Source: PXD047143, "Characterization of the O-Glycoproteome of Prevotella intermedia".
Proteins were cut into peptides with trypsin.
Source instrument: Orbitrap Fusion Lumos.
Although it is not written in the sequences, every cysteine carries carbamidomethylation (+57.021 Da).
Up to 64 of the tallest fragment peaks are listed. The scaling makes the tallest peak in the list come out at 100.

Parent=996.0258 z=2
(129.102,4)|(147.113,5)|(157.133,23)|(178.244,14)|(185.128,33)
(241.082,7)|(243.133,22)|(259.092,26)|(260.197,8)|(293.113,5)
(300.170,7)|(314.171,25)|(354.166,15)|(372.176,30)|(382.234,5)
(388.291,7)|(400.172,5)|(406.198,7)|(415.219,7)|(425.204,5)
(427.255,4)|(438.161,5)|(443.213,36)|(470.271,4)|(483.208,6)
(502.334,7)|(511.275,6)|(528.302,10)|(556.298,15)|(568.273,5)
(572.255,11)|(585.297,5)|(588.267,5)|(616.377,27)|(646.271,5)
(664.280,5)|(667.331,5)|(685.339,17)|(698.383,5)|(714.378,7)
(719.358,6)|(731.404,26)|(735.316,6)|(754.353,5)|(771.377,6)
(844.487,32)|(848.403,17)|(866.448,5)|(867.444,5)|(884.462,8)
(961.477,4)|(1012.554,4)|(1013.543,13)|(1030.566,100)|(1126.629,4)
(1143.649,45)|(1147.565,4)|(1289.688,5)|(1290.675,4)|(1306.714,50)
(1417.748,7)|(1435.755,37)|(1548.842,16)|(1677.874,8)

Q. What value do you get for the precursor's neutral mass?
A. The neutral mass is 1990.037 Da, from (m/z − 1.00728) × 2.

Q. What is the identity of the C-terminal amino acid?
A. Lysine, K.

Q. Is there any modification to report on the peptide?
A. No modifications to list.

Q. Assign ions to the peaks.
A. 129.10 is y1-H2O, 147.11 is y1, 157.13 is a2, 185.13 is b2, 241.08 is int(EE-H2O), 243.13 is int(LE), 259.09 is int(EE), 260.20 is y2, 293.11 is int(EY), 300.17 is int(IW), 314.17 is b3, 354.17 is int(LEE-H2O), 372.18 is int(LEE), 388.29 is y3, 406.20 is int(LEY), 415.22 is a4, 425.20 is b4-H2O, 443.21 is b4, 470.27 is int(NNKL), 502.33 is y4, 528.30 is a5, 556.30 is b5, 616.38 is y5, 667.33 is b6-H2O, 685.34 is b6, 714.38 is y6-NH3, 731.40 is y6, 844.49 is y7, 848.40 is b7, 1012.55 is y8-H2O, 1013.54 is y8-NH3, 1030.57 is y8, 1126.63 is y9-NH3, 1143.65 is y9, 1147.57 is b9, 1289.69 is y10-NH3, 1306.71 is y10, 1417.75 is y11-H2O, 1435.76 is y11, 1548.84 is y12, 1677.87 is y13

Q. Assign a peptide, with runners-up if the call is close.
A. ALEELEYIWIDNNKLK, 99%

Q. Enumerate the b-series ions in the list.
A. b2, b3, b4, b5, b6, b7 and b9.

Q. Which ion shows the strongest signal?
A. m/z 1030.566 represents y8, namely the last 8 residues (WIDNNKLK), charge 1+.